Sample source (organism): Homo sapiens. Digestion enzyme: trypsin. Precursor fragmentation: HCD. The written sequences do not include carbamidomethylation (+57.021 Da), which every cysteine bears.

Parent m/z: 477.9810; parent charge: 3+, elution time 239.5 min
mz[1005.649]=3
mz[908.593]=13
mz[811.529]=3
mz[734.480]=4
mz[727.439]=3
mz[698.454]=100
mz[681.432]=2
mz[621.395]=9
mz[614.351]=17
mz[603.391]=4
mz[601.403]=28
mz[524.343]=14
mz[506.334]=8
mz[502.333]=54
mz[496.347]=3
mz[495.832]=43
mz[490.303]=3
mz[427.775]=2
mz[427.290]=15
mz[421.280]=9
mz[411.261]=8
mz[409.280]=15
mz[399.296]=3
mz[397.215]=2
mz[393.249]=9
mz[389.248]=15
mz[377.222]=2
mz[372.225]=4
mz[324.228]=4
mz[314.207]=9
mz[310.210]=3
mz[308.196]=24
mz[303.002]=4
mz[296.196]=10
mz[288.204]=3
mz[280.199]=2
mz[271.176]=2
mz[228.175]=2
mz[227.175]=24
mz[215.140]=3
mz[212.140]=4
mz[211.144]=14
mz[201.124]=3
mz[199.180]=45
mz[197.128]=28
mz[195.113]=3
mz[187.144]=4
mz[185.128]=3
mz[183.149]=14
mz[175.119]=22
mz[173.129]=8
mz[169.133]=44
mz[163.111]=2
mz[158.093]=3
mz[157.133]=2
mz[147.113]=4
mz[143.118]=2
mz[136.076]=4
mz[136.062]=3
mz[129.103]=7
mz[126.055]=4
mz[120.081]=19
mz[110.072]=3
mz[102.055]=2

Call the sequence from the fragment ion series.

Precursor neutral mass is 1430.921 Da (m/z 477.9810, charge state 3+).

y series (read from the C-terminus; start 19.018, water plus a proton):
y1 175.119: +156.101 = R
y2 288.204: +113.085 = L/I
y3 389.248: +101.044 = T
y4 502.333: +113.085 = L/I
y5 601.403: +99.070 = V
y6 698.454: +97.051 = P
y8 908.593: +210.139 = possibly L/I + P
y9 1005.649: +97.056 = P
MH+ minus the last y ion: 426.28 = an unresolved gap

b series read N-terminus first; origin at a proton (1.007):
b2 227.175: +226.168 = maybe L/I + L/I
b3 314.207: +87.032 = S
b4 427.290: +113.083 = L/I
b5 524.343: +97.053 = P
b6 621.395: +97.052 = P
b7 734.480: +113.085 = L/I

The steps fix [gap 226.168]SLPPLPVLTLR, where a mass stands for residues that they leave open. Each L may be isoleucine.

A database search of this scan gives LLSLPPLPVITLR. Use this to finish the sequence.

LL weighs 226.168, for the gap of 226.168.
The whole peptide comes to 1430.922 Da, against 1430.921 measured.

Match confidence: almost certain
Assigned peaks:
175.119  y1+
288.204  y2+
389.248  y3+
502.333  y4+
601.403  y5+
698.454  y6+
908.593  y8+
1005.649  y9+
603.391  y11++
227.175  b2+
314.207  b3+
427.290  b4+
524.343  b5+
621.395  b6+
734.480  b7+
158.093  y1-NH3+
271.176  y2-NH3+
372.225  y3-NH3+
681.432  y6-NH3+
296.196  b3-H2O+
409.280  b4-H2O+
506.334  b5-H2O+
199.180  a2+
399.296  a4+
496.347  a5+
169.133  int. PV-CO
173.129  int. LS-CO
183.149  int. LP-CO
187.144  int. IT-CO
195.113  int. PP
197.128  int. PV
201.124  int. LS
211.144  int. LP
215.140  int. IT
308.196  int. LPP
310.210  int. LPV
411.261  int. LSLP
421.280  int. LPPL